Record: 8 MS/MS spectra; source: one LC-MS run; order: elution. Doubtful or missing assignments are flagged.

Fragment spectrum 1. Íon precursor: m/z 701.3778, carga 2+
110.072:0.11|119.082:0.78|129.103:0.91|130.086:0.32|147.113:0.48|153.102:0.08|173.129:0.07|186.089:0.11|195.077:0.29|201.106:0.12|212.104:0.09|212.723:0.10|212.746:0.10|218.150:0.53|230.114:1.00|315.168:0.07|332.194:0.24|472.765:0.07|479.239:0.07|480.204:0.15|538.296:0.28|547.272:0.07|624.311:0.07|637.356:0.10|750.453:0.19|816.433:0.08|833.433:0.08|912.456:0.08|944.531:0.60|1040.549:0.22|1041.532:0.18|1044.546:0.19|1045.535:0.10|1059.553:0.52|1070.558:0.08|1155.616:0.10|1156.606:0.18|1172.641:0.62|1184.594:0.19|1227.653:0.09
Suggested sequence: unidentified

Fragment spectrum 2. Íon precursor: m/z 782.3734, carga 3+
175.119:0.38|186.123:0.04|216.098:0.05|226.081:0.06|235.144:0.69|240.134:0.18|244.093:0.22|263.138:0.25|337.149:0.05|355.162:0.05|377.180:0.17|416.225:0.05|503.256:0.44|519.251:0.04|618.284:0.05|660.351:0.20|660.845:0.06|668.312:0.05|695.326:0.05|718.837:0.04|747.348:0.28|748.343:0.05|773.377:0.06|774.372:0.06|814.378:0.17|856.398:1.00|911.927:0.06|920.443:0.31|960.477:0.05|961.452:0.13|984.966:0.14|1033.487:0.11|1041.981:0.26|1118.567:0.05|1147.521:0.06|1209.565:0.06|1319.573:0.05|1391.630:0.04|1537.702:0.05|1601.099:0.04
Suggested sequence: no peptide assigned

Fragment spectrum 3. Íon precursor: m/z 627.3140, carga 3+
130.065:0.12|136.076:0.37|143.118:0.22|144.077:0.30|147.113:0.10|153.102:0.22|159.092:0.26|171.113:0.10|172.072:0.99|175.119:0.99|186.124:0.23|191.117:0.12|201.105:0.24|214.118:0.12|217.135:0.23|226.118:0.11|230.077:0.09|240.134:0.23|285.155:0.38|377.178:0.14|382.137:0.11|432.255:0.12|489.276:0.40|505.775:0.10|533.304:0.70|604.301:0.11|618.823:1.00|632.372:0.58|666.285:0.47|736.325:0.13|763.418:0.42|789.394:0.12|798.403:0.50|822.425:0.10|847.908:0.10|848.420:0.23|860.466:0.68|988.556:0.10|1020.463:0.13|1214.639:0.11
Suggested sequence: NGIPFDPEKPMVTSGIR and a sodium ion in place of a proton (+21.982 Da), position not fixed by the fragments [90%]
Matched peaks:
130.065:0.12 unknown|136.076:0.37 unknown|143.118:0.22 int(GI-CO)|144.077:0.30 a2|147.113:0.10 unknown|153.102:0.22 unknown|159.092:0.26 unknown|171.113:0.10 int(GI)|172.072:0.99 b2|175.119:0.99 y1|186.124:0.23 unknown|191.117:0.12 unknown|201.105:0.24 unknown|214.118:0.12 unknown|217.135:0.23 unknown|226.118:0.11 unknown|230.077:0.09 unknown|240.134:0.23 unknown|285.155:0.38 b3|377.178:0.14 unknown|382.137:0.11 int(PFD[Cation:Na])|432.255:0.12 y4|489.276:0.40 unknown|505.775:0.10 unknown|533.304:0.70 y5|604.301:0.11 unknown|618.823:1.00 unknown|632.372:0.58 y6|666.285:0.47 b6|736.325:0.13 int(PFD[Cation:Na]PEK)|763.418:0.42 y7|789.394:0.12 y14-H2O(2+)|798.403:0.50 y14(2+)|822.425:0.10 unknown|847.908:0.10 unknown|848.420:0.23 unknown|860.466:0.68 y8|988.556:0.10 y9|1020.463:0.13 b9|1214.639:0.11 unknown

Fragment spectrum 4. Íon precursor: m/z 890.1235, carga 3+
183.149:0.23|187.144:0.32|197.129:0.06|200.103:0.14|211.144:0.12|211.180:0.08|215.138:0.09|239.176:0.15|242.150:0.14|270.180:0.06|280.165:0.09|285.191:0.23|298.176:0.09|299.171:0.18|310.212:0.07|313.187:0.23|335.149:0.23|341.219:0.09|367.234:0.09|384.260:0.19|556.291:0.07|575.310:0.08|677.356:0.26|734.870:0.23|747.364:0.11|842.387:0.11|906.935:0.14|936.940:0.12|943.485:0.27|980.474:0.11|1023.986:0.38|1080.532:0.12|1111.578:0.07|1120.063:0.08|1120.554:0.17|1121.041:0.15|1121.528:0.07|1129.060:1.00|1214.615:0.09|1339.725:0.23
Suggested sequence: VAAGLPLSFTQDDIELK[Formyl]GHAIEC[Carbamidomethyl]R [70%]
Matched peaks:
183.149:0.23 int(LP-CO)|187.144:0.32 unknown|197.129:0.06 unknown|200.103:0.14 int(AAG)|211.144:0.12 int(LP)|211.180:0.08 unknown|215.138:0.09 unknown|239.176:0.15 unknown|242.150:0.14 b3|270.180:0.06 unknown|280.165:0.09 int(PLS-H2O)|285.191:0.23 unknown|298.176:0.09 int(PLS)|299.171:0.18 b4|310.212:0.07 unknown|313.187:0.23 int(AAGL)|335.149:0.23 y2|341.219:0.09 unknown|367.234:0.09 unknown|384.260:0.19 unknown|556.291:0.07 y9(2+)|575.310:0.08 unknown|677.356:0.26 y11(2+)|734.870:0.23 y12(2+)|747.364:0.11 unknown|842.387:0.11 y7|906.935:0.14 y15(2+)|936.940:0.12 unknown|943.485:0.27 unknown|980.474:0.11 y16(2+)|1023.986:0.38 y17(2+)|1080.532:0.12 y18(2+)|1111.578:0.07 y9|1120.063:0.08 y19-H2O(2+)|1120.554:0.17 y19-NH3(2+)|1121.041:0.15 unknown|1121.528:0.07 unknown|1129.060:1.00 y19(2+)|1214.615:0.09 unknown|1339.725:0.23 unknown

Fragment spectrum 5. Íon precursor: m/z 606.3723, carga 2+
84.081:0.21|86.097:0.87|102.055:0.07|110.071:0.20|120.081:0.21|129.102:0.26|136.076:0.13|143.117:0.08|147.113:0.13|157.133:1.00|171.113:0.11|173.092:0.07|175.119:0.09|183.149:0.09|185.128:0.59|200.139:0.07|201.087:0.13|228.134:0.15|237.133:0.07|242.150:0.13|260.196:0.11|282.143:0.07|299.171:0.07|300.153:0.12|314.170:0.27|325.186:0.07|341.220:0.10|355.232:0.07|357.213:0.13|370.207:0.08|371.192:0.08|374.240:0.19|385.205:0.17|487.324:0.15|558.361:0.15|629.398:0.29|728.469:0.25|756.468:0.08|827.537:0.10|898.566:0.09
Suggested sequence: AVE[Methyl]AVVAALNLK [75%]
Matched peaks:
84.081:0.21 immonium K-NH3|86.097:0.87 immonium L/I|102.055:0.07 unknown|110.071:0.20 unknown|120.081:0.21 unknown|129.102:0.26 y1-H2O|136.076:0.13 unknown|143.117:0.08 a2|147.113:0.13 y1|157.133:1.00 int(AL-CO)|171.113:0.11 b2|173.092:0.07 unknown|175.119:0.09 unknown|183.149:0.09 unknown|185.128:0.59 int(AL)|200.139:0.07 int(LN-CO)|201.087:0.13 unknown|228.134:0.15 int(LN)|237.133:0.07 unknown|242.150:0.13 int(VAA)|260.196:0.11 y2|282.143:0.07 unknown|299.171:0.07 int(ALN)|300.153:0.12 unknown|314.170:0.27 b3|325.186:0.07 unknown|341.220:0.10 int(LNL)|355.232:0.07 int(VAAL)|357.213:0.13 y3-NH3|370.207:0.08 int(AALN)|371.192:0.08 unknown|374.240:0.19 y3|385.205:0.17 b4|487.324:0.15 y4|558.361:0.15 y5|629.398:0.29 y6|728.469:0.25 y7|756.468:0.08 unknown|827.537:0.10 y8|898.566:0.09 y9

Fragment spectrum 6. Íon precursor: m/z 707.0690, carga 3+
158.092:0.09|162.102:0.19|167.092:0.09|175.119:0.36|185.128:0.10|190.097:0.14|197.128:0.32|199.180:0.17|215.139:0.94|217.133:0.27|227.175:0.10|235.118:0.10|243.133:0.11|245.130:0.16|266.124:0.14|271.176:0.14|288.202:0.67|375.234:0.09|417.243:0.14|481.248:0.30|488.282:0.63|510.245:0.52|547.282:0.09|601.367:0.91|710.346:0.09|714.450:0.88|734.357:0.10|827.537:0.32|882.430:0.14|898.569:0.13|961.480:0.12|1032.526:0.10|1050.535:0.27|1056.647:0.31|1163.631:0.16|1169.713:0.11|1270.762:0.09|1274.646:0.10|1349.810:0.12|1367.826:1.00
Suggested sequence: none found

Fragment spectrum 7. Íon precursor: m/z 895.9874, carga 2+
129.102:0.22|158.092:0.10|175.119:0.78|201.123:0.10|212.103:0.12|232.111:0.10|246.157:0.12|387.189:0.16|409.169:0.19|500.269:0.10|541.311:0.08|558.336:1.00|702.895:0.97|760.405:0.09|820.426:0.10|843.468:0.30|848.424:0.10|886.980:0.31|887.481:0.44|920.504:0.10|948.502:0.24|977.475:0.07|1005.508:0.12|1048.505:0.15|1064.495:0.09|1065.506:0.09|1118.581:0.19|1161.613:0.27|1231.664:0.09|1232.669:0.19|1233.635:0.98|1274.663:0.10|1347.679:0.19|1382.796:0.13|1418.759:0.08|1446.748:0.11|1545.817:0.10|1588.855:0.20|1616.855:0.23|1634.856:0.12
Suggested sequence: ASIDLLLAEGIDNVVAR, carrying a sodium ion in place of a proton (+21.982 Da) at an undetermined site [90%]
Matched peaks:
129.102:0.22 unknown|158.092:0.10 y1-NH3|175.119:0.78 y1|201.123:0.10 int(SI)|212.103:0.12 unknown|232.111:0.10 unknown|246.157:0.12 y2|387.189:0.16 unknown|409.169:0.19 b4|500.269:0.10 unknown|541.311:0.08 y5-NH3|558.336:1.00 y5|702.895:0.97 unknown|760.405:0.09 y14(2+)|820.426:0.10 unknown|843.468:0.30 y8|848.424:0.10 unknown|886.980:0.31 p-H2O(2+)|887.481:0.44 p-H2O(2+) 13C|920.504:0.10 a9|948.502:0.24 b9|977.475:0.07 unknown|1005.508:0.12 unknown|1048.505:0.15 unknown|1064.495:0.09 unknown|1065.506:0.09 unknown|1118.581:0.19 unknown|1161.613:0.27 unknown|1231.664:0.09 unknown|1232.669:0.19 unknown|1233.635:0.98 b12|1274.663:0.10 unknown|1347.679:0.19 b13|1382.796:0.13 y13|1418.759:0.08 a14|1446.748:0.11 b14|1545.817:0.10 b15|1588.855:0.20 a16|1616.855:0.23 b16|1634.856:0.12 unknown

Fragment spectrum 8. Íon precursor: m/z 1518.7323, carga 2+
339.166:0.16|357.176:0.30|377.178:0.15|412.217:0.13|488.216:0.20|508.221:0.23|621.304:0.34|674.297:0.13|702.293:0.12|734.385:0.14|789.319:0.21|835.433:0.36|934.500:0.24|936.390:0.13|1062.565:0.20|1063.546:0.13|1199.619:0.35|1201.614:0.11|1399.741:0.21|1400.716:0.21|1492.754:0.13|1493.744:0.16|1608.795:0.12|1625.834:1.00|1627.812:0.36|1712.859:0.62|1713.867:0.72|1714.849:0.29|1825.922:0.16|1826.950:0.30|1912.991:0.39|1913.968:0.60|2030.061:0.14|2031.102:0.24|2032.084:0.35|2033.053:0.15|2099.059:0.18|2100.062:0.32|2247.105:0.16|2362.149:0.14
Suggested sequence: SPTAMWDFWSLSPESLHQVTILMSDR picked at isotope +2 [99%]
Modified residues: none; Elemental formula: C136H204N34O41S2; Bonds covered: 17 of 25
Matched peaks:
339.166:0.16 b4-H2O|357.176:0.30 b4|377.178:0.15 y3|412.217:0.13 unknown|488.216:0.20 b5|508.221:0.23 y4|621.304:0.34 y5|674.297:0.13 b6|702.293:0.12 int(PTAMWD)|734.385:0.14 y6|789.319:0.21 b7|835.433:0.36 y7|934.500:0.24 y8|936.390:0.13 b8|1062.565:0.20 y9|1063.546:0.13 unknown|1199.619:0.35 y10|1201.614:0.11 unknown|1399.741:0.21 y12|1400.716:0.21 unknown|1492.754:0.13 unknown|1493.744:0.16 unknown|1608.795:0.12 y14-NH3|1625.834:1.00 y14|1627.812:0.36 unknown|1712.859:0.62 y15|1713.867:0.72 y15 13C|1714.849:0.29 unknown|1825.922:0.16 unknown|1826.950:0.30 unknown|1912.991:0.39 y17|1913.968:0.60 unknown|2030.061:0.14 unknown|2031.102:0.24 unknown|2032.084:0.35 unknown|2033.053:0.15 unknown|2099.059:0.18 y18|2100.062:0.32 y18 13C|2247.105:0.16 unknown|2362.149:0.14 unknown

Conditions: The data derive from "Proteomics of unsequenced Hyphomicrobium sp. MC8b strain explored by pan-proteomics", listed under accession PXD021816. Origin (species): Hyphomicrobium sp. MC8b. The sample: strain: MC8b; material: cells; medium: mineral minimal medium; time: exponential phase; genome: PRJEB40967. The peptides result from digestion with trypsin. The instrument in this experiment was Q Exactive HF.